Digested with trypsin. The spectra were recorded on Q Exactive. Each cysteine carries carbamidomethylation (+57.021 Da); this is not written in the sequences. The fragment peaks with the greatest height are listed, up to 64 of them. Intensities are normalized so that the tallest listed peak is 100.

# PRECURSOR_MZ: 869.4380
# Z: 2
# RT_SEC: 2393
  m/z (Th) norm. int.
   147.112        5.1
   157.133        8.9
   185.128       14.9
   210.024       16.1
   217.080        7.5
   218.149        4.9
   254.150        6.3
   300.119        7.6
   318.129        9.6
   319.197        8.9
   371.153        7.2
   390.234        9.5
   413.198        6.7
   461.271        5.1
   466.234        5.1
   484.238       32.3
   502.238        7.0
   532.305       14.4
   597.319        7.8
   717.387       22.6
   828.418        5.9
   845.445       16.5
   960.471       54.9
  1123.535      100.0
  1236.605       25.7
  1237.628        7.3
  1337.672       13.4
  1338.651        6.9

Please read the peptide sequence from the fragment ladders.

The precursor has m/z 869.4380 and charge 2+, which gives a neutral mass of 1736.861 Da.

y ladder, starting at 19.018 for water plus a proton, read from the C-terminus:
y1 147.112: +128.094 = K
y2 218.149: +71.037 = A
y3 319.197: +101.048 = T
y4 390.234: +71.037 = A
y5 461.271: +71.037 = A
y6 532.305: +71.034 = A
y8 717.387: +185.082 = a gap that fits A + N, or G + Q (order open)
y9 845.445: +128.058 = Q
y10 960.471: +115.026 = D
y11 1123.535: +163.064 = Y
y12 1236.605: +113.070 = L/I
y13 1337.672: +101.067 = T
MH+ minus the last y ion: 400.20 = an unassigned stretch

From these steps alone: (400.20 Da)TLYDQ(185.082 Da)AAATAK. L = Leu or Ile.

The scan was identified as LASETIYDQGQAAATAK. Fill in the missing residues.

400.20 Da is LASE, whose residues add up to 400.196.
185.082 Da is GQ, whose residues add up to 185.080.
Calculated mass 1736.858 Da; observed 1736.861 Da.

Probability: 99%
Labelled peaks: y11 = 1123.535, y10 = 960.471, b5-H2O = 484.238, y12 = 1236.605, y8 = 717.387, y9 = 845.445, b2 = 185.128, y6 = 532.305, y13 = 1337.672, internal SET = 318.129, y4 = 390.234, y3 = 319.197, a2 = 157.133, b6-H2O = 597.319, internal SET-H2O = 300.119, internal SE = 217.080, b3-H2O = 254.150, y9-NH3 = 828.418, y1 = 147.112, y5 = 461.271, y2 = 218.149